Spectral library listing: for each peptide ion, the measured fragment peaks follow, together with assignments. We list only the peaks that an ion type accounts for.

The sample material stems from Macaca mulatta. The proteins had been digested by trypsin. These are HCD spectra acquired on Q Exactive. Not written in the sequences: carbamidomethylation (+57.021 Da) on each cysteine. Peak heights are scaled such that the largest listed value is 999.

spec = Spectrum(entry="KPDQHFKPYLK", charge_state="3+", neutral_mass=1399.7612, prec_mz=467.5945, ions={101.072: (360, "imm Q"), 110.071: (155, "imm H"), 120.081: (189, "imm F"), 129.102: (941, "y1-H2O"), 130.086: (411, "y1-NH3"), 147.113: (535, "y1"), 260.197: (145, "y2"), 341.144: (179, "int. PDQ"), 341.182: (109, "b3"), 374.207: (113, "int. PYL"), 461.920: (357, "parent-NH3+++"), 478.206: (144, "int. PDQH"), 502.301: (63, "y4-H2O"), 520.313: (485, "y4"), 522.291: (171, "y8-NH3++"), 530.801: (56, "y8++"), 588.312: (59, "y9++"), 606.296: (146, "b5"), 625.272: (140, "int. PDQHF"), 627.831: (169, "b10++"), 636.840: (999, "y10++"), 648.405: (110, "y5"), 753.365: (125, "b6"), 795.470: (116, "y6")})
Assignment confidence: high, 99%